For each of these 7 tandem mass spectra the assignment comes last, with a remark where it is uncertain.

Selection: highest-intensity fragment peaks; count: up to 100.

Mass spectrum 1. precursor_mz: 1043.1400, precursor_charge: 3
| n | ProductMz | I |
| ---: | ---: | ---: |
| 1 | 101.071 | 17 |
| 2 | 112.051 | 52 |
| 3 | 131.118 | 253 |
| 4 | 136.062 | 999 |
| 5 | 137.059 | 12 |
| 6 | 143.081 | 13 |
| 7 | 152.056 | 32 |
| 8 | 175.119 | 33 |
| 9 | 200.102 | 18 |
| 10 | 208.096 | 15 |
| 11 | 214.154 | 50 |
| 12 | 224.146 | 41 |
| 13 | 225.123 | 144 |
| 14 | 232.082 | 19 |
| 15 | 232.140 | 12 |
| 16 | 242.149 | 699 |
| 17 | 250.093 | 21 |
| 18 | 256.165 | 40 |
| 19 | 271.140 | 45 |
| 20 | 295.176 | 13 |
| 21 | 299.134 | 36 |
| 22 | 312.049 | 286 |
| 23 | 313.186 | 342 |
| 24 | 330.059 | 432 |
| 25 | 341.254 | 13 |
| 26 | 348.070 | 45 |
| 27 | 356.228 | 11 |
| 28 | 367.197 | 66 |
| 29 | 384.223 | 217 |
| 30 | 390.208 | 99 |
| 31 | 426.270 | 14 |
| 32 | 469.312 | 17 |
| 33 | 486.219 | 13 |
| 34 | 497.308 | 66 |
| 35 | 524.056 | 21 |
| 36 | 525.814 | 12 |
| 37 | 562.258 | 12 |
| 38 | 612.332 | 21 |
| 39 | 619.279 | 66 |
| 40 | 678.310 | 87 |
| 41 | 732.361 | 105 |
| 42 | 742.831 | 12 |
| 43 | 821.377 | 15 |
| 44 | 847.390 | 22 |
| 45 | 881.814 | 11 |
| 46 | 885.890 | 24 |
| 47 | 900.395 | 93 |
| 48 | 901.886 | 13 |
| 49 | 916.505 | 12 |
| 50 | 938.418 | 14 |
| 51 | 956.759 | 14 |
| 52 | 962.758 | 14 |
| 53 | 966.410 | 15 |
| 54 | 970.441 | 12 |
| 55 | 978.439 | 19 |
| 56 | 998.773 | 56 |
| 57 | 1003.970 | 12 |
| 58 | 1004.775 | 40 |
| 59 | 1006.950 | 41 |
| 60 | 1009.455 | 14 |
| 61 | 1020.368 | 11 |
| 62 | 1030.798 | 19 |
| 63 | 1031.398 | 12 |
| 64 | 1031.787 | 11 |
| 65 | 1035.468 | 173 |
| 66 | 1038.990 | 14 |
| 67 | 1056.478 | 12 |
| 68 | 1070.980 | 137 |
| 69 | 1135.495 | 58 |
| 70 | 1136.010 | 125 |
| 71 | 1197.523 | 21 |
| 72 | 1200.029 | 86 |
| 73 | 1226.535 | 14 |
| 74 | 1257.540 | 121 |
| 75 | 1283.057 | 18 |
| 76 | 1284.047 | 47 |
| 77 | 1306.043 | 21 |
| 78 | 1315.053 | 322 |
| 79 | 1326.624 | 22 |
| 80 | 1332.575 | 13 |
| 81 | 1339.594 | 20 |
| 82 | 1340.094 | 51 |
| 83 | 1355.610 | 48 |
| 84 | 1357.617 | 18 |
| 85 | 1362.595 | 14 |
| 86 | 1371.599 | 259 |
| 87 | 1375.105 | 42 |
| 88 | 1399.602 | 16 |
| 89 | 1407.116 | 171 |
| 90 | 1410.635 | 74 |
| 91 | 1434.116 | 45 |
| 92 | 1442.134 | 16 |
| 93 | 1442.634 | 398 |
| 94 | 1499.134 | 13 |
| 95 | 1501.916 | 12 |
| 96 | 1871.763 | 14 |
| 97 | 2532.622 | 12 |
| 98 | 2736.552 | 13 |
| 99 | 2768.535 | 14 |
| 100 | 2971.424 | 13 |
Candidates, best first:
  LQAALDDEEAGGRPAMEPGN[Deamidated]GSLDLGGDSAGR, 0.50
  LQAALDDEEAGGRPAMEPGNGSLDLGGDSAGR isolated at M+1, 0.40
From protein: Heterogeneous nuclear ribonucleoprotein U (HNRNPU, Q00839); Location: 38-69; Measured neutral mass: 3126.398 Da
Marked peaks (top candidate):
imm Q: 101.07
y1: 175.12
a2: 214.15
b2-NH3: 225.12
y2: 232.14
b2: 242.15
internal-AAL: 256.17
internal-QAA: 271.14
b3-H2O: 295.18
b3: 313.19
a4: 356.23
b4-NH3: 367.20
b4: 384.22
y4: 390.21
a5: 469.31
b5: 497.31
y6: 562.26
b6: 612.33
y7: 619.28
y15-H2O++: 678.31
y8: 732.36
y16-H2O++: 742.83
y9: 847.39
y30+++: 962.76
y20-H2O++: 970.44
b10: 1056.48
b13: 1326.62
y15-H2O: 1355.61
y29-NH3++: 1399.60

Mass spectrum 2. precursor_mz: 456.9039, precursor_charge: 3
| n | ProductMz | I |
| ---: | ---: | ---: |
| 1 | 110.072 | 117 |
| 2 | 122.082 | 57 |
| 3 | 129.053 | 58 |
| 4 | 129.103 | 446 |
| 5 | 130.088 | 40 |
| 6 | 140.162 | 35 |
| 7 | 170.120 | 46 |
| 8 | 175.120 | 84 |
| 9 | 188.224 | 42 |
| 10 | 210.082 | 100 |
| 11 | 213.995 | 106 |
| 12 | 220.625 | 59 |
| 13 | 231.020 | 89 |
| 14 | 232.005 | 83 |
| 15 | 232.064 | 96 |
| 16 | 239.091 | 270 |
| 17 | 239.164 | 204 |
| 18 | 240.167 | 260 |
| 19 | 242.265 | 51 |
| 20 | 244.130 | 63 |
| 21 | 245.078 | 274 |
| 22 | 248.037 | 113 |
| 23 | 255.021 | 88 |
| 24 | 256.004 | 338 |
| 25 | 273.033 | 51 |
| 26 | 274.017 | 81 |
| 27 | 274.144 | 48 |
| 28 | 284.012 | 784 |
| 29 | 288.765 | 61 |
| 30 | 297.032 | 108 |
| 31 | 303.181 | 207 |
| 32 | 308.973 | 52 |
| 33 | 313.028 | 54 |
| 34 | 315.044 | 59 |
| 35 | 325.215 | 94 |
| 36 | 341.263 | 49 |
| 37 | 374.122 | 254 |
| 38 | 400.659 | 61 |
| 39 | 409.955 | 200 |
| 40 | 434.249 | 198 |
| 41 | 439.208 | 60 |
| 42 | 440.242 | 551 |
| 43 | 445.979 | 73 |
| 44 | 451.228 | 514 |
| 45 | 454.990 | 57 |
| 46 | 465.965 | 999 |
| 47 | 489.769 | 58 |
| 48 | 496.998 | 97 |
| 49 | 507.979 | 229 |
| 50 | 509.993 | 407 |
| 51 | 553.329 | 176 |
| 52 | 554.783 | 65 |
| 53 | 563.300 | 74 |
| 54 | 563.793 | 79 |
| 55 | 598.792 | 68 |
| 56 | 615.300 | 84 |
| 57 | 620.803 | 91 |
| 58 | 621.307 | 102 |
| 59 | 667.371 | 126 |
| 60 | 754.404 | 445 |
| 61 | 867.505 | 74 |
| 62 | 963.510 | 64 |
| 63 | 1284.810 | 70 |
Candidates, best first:
  KDEEISNLHQR, 0.99
Chemical formula: C56H93N19O21; Calculated mass: 1367.6793 Da; Mass error: +7.7 ppm; From protein: CASP8-associated protein 2 (CASP8AP2, Q9UKL3); Location: 129-139; Measured neutral mass: 1367.690 Da
Marked peaks:
imm H: 110.07
y1: 175.12
y3++: 220.63
b2: 244.13
y2: 303.18
internal-DEE: 374.12
y7++: 434.25
y3: 440.24
p-NH3+++: 451.23
y8-H2O++: 489.77
y4: 553.33
y9-NH3++: 554.78
b5: 615.30
y10++: 620.80
y10++ M+1: 621.31
y5: 667.37
y6: 754.40

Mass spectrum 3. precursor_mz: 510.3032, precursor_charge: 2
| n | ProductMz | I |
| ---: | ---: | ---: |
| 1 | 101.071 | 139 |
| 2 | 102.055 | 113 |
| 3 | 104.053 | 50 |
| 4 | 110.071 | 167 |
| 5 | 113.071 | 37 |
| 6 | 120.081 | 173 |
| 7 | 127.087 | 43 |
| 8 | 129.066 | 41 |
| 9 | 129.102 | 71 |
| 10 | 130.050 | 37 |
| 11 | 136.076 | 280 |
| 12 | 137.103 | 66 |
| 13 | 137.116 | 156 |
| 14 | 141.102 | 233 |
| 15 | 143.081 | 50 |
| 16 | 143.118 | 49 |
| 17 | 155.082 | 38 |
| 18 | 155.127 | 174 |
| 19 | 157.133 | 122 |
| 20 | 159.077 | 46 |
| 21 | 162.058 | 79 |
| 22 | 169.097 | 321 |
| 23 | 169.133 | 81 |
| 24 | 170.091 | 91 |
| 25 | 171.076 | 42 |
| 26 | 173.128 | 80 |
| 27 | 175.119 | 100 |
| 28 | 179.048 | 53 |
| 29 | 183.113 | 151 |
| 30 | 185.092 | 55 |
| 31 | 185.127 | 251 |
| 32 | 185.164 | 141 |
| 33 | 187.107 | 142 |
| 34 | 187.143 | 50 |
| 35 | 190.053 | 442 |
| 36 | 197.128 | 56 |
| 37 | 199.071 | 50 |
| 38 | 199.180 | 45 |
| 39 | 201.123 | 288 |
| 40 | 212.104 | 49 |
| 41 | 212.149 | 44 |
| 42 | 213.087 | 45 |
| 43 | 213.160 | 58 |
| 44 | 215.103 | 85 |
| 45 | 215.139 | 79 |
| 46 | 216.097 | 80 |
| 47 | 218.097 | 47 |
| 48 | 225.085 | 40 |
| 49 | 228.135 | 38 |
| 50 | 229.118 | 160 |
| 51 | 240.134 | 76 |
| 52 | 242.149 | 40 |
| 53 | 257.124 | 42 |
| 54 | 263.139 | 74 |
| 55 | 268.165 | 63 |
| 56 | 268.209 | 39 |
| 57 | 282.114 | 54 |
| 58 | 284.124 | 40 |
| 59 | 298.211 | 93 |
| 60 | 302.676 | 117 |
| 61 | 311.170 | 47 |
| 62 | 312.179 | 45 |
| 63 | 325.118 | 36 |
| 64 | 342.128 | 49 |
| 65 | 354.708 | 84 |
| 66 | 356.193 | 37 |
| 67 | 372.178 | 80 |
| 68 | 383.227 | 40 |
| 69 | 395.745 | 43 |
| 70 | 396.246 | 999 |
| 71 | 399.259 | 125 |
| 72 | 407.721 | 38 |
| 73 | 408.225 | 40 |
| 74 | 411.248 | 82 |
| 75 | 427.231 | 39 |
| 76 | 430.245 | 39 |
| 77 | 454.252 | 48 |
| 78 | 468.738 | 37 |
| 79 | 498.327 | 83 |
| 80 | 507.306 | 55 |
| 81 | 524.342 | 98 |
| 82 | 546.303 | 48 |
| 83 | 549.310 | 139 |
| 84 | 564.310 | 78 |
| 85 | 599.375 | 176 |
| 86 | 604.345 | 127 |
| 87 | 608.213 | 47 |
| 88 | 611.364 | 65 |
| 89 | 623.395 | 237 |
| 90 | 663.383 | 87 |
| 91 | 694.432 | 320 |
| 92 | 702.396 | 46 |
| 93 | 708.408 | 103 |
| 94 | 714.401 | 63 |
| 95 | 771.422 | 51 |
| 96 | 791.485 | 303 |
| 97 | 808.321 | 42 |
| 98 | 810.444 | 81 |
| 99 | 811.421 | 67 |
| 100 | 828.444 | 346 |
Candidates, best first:
  [Acetyl]-VSPAVLVHR, 0.99
Chemical formula: C46H78N14O12; Calculated mass: 1018.5924 Da; Mass error: -0.5 ppm; From protein: Butyrophilin subfamily 1 member A1 (BTN1A1, Q13410); Location: 70-78; Measured neutral mass: 1018.592 Da
Marked peaks:
imm H: 110.07
y1: 175.12
a2: 201.12
b2: 229.12
internal-PAV: 268.17
y2: 312.18
y7++: 396.25
y3: 411.25
y4-NH3: 507.31
y5: 623.40
y6: 694.43
y7: 791.49

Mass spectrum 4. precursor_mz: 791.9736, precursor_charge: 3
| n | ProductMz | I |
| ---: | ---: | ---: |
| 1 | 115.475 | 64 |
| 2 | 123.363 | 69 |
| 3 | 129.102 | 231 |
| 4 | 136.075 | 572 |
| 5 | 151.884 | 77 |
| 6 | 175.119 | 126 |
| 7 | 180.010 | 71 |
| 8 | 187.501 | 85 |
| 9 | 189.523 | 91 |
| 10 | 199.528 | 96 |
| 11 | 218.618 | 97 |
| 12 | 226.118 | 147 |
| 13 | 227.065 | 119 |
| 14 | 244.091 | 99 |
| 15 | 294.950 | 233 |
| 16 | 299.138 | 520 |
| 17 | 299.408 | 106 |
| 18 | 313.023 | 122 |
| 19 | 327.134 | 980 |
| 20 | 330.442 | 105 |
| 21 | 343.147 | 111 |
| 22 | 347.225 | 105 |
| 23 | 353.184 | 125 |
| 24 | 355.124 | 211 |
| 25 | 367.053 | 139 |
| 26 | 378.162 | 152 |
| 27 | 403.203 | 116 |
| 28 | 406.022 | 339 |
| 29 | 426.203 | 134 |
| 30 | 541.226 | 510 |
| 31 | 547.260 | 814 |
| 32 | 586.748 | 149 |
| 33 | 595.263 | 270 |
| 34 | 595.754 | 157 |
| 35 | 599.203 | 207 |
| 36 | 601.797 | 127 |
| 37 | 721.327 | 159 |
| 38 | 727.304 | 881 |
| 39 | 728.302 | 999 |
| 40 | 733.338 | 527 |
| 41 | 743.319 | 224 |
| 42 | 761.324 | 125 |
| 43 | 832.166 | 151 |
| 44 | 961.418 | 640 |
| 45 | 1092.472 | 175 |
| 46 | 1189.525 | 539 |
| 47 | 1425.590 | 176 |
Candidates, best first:
  EDQEGSGGDYM[Oxidation]PMNNWGSGNGR, 0.90
Chemical formula: C94H136N30O39S2; Calculated mass: 2372.9022 Da; Mass error: -1.4 ppm; From protein: Insulin receptor substrate 4 (IRS4, O14654); Location: 478-499; Measured neutral mass: 2372.899 Da
Marked peaks:
imm Y: 136.08
y1: 175.12
b2-H2O: 227.07
b3-H2O: 355.12
y4: 403.20
y6: 547.26
y11-NH3++: 586.75
y11++: 595.26
y7: 733.34
y9: 961.42
y10: 1092.47
y11: 1189.53

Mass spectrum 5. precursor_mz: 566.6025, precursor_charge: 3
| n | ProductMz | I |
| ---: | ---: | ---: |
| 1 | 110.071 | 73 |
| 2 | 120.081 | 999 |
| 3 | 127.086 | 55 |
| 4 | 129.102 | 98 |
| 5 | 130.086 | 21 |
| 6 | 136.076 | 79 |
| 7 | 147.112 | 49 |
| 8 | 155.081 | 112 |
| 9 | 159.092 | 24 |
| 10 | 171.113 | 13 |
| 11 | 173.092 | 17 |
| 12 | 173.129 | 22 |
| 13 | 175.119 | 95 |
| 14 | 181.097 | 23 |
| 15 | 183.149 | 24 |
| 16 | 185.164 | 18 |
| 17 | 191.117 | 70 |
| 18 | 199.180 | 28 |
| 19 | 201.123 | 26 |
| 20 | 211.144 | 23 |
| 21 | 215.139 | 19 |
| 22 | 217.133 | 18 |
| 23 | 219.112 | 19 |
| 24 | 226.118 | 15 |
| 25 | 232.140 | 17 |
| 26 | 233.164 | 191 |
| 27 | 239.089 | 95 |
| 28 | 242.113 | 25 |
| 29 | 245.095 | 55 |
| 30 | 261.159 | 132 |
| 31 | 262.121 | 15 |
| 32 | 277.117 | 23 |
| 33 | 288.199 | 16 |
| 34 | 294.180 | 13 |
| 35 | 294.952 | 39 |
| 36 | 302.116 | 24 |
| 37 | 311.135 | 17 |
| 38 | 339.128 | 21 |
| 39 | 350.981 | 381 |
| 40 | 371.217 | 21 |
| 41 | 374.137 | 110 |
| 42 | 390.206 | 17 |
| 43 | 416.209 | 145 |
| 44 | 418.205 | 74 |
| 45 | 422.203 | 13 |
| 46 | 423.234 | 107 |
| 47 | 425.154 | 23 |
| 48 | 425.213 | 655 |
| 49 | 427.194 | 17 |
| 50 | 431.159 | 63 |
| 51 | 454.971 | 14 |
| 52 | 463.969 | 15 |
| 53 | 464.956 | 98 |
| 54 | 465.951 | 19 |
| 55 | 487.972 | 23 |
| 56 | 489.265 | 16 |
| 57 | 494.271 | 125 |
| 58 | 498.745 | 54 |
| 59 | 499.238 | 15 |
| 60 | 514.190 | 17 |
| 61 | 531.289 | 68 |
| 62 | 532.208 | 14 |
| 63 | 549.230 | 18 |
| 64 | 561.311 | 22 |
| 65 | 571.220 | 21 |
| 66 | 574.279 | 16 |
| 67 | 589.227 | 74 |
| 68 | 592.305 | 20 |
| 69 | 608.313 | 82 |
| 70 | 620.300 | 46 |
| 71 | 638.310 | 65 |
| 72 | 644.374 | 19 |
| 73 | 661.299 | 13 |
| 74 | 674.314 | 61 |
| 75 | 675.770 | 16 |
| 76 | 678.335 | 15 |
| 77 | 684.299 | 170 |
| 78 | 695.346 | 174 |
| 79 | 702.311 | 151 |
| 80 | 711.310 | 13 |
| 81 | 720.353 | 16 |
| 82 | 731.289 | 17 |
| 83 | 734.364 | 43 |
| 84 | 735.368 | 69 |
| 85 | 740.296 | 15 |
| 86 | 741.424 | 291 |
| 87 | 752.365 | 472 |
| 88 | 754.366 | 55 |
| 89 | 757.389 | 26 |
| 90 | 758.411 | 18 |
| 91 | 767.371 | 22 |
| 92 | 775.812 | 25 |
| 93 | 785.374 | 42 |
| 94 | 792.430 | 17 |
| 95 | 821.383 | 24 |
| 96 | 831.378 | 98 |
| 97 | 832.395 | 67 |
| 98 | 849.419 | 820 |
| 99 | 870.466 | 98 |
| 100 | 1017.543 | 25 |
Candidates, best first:
  GPM[Oxidation]ETGLFPGSNATFR, 0.99
Chemical formula: C74H112N20O24S; Calculated mass: 1696.7879 Da; Mass error: -1.3 ppm; From protein: tRNA N(3)-cytidine methyltransferase METTL8, mitochondrial (METTL8, Q9H825); Location: 184-199; Measured neutral mass: 1696.786 Da
Marked peaks:
imm F: 120.08
a2: 127.09
b2: 155.08
internal-GL: 171.11
internal-AT: 173.09
y1: 175.12
internal-LF-CO: 233.16
internal-PGS: 242.11
internal-PM[Oxidation]: 245.10
internal-LF: 261.16
b3: 302.12
internal-PM[Oxidation]E: 374.14
y8-H2O++: 416.21
y3: 423.23
y8++: 425.21
internal-PGSNA: 427.19
b4: 431.16
y4: 494.27
y9++: 498.75
b5-H2O: 514.19
b5: 532.21
b6-H2O: 571.22
b6: 589.23
y5: 608.31
b7-CH4SO: 638.31
a7: 674.31
b7-H2O: 684.30
y6: 695.35
b7: 702.31
y7: 752.37
y8-NH3: 832.40
y8: 849.42

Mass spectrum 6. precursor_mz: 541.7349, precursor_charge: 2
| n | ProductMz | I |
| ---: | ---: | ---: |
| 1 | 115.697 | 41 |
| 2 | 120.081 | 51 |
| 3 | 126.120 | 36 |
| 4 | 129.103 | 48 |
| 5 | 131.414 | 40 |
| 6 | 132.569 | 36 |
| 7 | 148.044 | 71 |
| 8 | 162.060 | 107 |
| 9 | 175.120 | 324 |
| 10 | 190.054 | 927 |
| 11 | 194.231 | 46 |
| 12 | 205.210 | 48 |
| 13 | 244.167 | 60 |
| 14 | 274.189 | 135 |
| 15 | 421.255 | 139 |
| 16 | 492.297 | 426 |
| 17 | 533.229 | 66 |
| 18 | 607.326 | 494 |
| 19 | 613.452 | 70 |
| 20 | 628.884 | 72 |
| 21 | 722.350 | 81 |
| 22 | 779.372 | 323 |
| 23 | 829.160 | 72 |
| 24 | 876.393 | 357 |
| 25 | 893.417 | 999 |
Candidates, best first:
  [Acetyl]-M[Oxidation]NGDDAFVR, 0.99
Chemical formula: C44H67N13O17S; Calculated mass: 1081.4499 Da; Mass error: +5.0 ppm; From protein: Protein SSX5 (SSX5, O60225); Location: 1-9; Measured neutral mass: 1081.455 Da
Marked peaks:
imm F: 120.08
a1: 162.06
y1: 175.12
b1: 190.05
y2: 274.19
y3: 421.26
y4: 492.30
p-NH3++: 533.23
y5: 607.33
y6: 722.35
y7: 779.37
y8-NH3: 876.39
y8: 893.42

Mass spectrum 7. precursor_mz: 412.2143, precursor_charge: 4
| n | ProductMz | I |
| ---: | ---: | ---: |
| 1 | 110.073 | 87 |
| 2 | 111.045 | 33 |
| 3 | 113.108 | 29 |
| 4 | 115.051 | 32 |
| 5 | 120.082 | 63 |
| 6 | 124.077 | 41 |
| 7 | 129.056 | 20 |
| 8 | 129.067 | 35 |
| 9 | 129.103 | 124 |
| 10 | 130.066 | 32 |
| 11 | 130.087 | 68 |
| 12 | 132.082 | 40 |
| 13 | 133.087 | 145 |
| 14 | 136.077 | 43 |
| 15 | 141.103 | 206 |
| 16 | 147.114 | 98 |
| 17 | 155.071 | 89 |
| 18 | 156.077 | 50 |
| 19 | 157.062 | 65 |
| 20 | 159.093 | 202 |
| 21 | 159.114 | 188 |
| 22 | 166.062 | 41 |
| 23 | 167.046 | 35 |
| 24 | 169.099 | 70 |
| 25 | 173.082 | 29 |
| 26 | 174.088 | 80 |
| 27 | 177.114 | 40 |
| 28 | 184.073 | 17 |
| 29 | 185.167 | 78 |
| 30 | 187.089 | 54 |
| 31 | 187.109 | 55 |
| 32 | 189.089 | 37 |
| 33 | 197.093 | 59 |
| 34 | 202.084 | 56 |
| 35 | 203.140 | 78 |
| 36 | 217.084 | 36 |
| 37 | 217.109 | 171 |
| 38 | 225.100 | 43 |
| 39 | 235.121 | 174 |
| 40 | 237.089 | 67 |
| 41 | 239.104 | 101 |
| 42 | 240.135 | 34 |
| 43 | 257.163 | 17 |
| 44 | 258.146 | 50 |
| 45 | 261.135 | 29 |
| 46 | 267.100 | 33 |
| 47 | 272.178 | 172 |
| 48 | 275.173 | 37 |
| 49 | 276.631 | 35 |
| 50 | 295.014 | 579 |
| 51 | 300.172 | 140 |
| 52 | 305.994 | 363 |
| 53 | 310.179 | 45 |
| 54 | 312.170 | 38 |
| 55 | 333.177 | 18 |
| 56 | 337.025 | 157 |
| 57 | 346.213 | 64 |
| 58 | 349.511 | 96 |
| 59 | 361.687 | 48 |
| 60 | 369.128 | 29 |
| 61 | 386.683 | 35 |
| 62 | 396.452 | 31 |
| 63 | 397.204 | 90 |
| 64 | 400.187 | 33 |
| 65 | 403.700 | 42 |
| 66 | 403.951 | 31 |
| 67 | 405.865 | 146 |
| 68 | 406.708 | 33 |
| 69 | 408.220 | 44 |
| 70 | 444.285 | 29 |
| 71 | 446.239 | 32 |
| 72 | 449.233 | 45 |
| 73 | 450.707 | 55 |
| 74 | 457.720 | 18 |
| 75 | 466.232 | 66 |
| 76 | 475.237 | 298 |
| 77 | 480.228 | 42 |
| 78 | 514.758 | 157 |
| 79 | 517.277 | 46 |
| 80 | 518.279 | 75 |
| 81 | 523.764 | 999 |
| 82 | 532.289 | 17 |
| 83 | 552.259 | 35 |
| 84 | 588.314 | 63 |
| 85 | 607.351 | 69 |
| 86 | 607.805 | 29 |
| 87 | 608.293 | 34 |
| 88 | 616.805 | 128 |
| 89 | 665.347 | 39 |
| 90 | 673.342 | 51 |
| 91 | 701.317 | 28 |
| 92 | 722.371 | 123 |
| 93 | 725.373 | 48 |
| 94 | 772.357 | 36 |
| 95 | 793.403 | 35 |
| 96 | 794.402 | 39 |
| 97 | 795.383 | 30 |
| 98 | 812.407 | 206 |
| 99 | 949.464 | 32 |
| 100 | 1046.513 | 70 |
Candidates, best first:
  NSVLWPHSHNQAQK, 0.99
Chemical formula: C72H108N24O21; Calculated mass: 1644.8121 Da; Mass error: +9.7 ppm; From protein: Protein EURL homolog (EURL, Q9NYK6); Location: 185-198; Measured neutral mass: 1644.828 Da
Marked peaks:
imm H: 110.07
y1-H2O: 129.10
y1-NH3: 130.09
y1: 147.11
imm W: 159.09
a2: 174.09
b2-H2O: 184.07
b2: 202.08
y2-H2O: 257.16
y2-NH3: 258.15
y2: 275.17
y3: 346.21
y9+++: 349.51
y7++: 406.71
y11+++: 449.23
y8-H2O++: 466.23
y8++: 475.24
y9-H2O++: 514.76
y9++: 523.76
y5: 588.31
y10-H2O++: 607.81
y10-NH3++: 608.29
y10++: 616.81
y11++: 673.34
internal-PHSHNQ: 701.32
y6: 725.37
y7-H2O: 794.40
y7-NH3: 795.38
y7: 812.41
y8: 949.46
y9: 1046.51

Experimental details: The origin of the sample is Homo sapiens. Protein cleavage by trypsin. Method used for fragmentation: HCD.